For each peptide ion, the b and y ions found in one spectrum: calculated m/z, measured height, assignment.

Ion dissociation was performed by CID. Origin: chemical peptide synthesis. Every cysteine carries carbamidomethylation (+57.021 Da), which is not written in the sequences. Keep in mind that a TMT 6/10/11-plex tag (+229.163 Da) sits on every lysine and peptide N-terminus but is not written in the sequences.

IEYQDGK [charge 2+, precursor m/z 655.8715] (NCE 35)
343.254 11 b1
376.276 5 y1
433.297 100 y2
472.297 20 b2
548.324 9 y3
635.360 13 b3
676.383 7 y4
763.419 9 b4
839.446 24 y5
878.446 96 b5
935.467 3 b6
968.489 23 y6

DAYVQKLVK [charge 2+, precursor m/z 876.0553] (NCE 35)
345.197 8 b1
376.276 18 y1
416.234 5 b2
473.347 2 y4 2+
475.344 9 y2
537.376 3 y5 2+
579.298 10 b3
582.345 3 b6 2+
586.910 5 y6 2+
588.428 8 y3
638.887 12 b7 2+
668.442 3 y7 2+
678.366 9 b4
688.421 14 b8 2+
703.960 100 y8 2+
806.425 5 b5
945.686 8 y4
1073.745 10 y5
1163.682 9 b6
1172.813 10 y6
1276.767 14 b7
1335.876 4 y7
1375.835 21 b8
1406.914 10 y8

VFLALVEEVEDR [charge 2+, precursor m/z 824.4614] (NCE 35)
290.146 12 y2
329.239 34 b1
419.188 3 y3
476.307 39 b2
518.257 27 y4
589.391 47 b3
647.299 26 y5
660.428 61 b4
773.512 72 b5
776.342 19 y6
872.581 55 b6
875.411 35 y7
988.495 47 y8
1001.623 44 b7
1059.532 67 y9
1130.666 49 b8
1172.616 36 y10
1229.734 18 b9
1319.684 100 y11
1358.777 14 b10
1473.804 41 b11